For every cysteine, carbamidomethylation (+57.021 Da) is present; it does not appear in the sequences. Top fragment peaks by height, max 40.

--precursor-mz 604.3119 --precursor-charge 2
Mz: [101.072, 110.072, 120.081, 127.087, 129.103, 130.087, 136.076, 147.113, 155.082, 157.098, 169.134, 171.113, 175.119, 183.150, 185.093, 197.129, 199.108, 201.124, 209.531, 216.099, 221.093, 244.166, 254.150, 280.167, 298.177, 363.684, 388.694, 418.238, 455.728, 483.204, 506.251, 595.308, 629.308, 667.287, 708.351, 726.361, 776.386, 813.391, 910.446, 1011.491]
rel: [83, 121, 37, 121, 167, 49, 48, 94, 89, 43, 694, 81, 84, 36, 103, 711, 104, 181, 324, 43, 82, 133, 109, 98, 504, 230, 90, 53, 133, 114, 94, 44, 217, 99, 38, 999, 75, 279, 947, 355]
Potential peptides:
* PVTPSPPCQPK (0.99)
Monoisotopic mass: 1206.6067 Da; Bonds covered: 7 of 10; Measured neutral mass: 1206.609 Da; Order not fixed by the main ion series: P1-V2, P7-Q9
Explained peaks:
mz,ion
101.072,Imm-Q
129.103,y1-18
130.087,y1-17
147.113,y1
157.098,internal PS-28
169.134,a2
171.113,internal TP-28
185.093,internal PS
197.129,b2
199.108,internal TP
201.124,internal VT
244.166,y2
280.167,b3-18
298.177,b3
363.684,y6^2
455.728,y8^2
483.204,internal PPCQ
506.251,y9^2
595.308,prec-18^2
629.308,y5
667.287,internal PSPPCQ
726.361,y6
813.391,y7
910.446,y8
1011.491,y9

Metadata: Sample from Homo sapiens. Experimental condition: material: stimulated saliva; extract: LysC and trypsin digest; method: nano-LC C18 reversed phase, Q Exactive HF, top12 DDA HCD. The fragments were produced by HCD.